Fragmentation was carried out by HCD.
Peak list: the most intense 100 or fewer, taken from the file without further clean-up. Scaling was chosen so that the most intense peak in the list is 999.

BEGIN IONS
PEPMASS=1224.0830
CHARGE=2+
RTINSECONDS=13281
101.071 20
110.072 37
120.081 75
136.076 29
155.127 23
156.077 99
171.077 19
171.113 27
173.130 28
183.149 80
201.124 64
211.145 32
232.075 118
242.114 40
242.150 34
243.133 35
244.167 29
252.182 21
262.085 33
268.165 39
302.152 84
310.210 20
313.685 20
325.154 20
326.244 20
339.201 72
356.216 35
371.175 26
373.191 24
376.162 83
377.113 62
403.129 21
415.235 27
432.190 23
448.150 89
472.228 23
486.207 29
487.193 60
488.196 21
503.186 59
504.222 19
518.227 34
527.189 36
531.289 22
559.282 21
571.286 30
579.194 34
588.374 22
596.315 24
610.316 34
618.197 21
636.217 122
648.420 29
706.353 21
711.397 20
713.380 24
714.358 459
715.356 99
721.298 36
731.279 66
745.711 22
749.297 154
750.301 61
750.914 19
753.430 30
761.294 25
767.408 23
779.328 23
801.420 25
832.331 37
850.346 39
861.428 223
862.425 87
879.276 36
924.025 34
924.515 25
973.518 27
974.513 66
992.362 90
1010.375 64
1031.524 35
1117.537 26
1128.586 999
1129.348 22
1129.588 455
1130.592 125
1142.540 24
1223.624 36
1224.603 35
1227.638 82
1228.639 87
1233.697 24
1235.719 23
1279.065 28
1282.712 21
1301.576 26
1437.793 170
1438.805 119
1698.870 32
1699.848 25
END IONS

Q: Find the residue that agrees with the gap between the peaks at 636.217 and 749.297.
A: For a gap of 113.080, the match is leucine or isoleucine (L/I), with residue mass 113.084.

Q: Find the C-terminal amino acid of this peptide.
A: Histidine [H].

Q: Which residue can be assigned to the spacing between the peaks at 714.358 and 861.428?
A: Observed 147.070, residue mass 147.068, matched to phenylalanine (F).

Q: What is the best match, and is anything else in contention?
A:
1. AC(+57.02)TDMGITC(+57.02)PIVPGIFPIQGYH [99%]

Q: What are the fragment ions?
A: 156.077 is y1 | 376.162 is y3 | 504.222 is y4 | 714.358 is y6 | 861.428 is y7 | 974.513 is y8 | 1031.524 is y9 | 1128.586 is y10 | 1437.793 is y13 | 1698.870 is y15 | 232.075 is b2 | 448.150 is b4 | 579.194 is b5 | 636.217 is b6 | 749.297 is b7 | 850.346 is b8 | 1010.375 is b9 | 486.207 is y4-H2O | 487.193 is y4-NH3 | 618.197 is b6-H2O | 832.331 is b8-H2O | 992.362 is b9-H2O | 1301.576 is b12-H2O | 721.298 is a7 | 171.113 is int GI | 183.149 is int PI-CO | 211.145 is int PI | 242.150 is int IQ | 262.085 is int C(+57.02)T | 268.165 is int PGI | 302.152 is int MGI | 339.201 is int PIQ | 371.175 is int C(+57.02)PI | 377.113 is int C(+57.02)TD | 415.235 is int PGIF | 432.190 is int GITC(+57.02) | 101.071 is immonium Q | 110.072 is immonium H | 120.081 is immonium F | 136.076 is immonium Y | 488.196 is y4-NH3 13C | 715.356 is y6 13C | 750.301 is b7 13C | 862.425 is y7 13C | 1129.588 is y10 13C | 1130.592 is y10 13C2 | 1438.805 is y13 13C

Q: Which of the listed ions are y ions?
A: y1, y3, y4, y6, y7, y8, y9, y10, y13 and y15.

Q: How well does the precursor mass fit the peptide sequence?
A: We calculate m/z 1224.0814, so the error is +1.3 ppm.

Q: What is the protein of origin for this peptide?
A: Methylenetetrahydrofolate reductase (NADPH) (MTHFR, P42898), residues 242 to 263.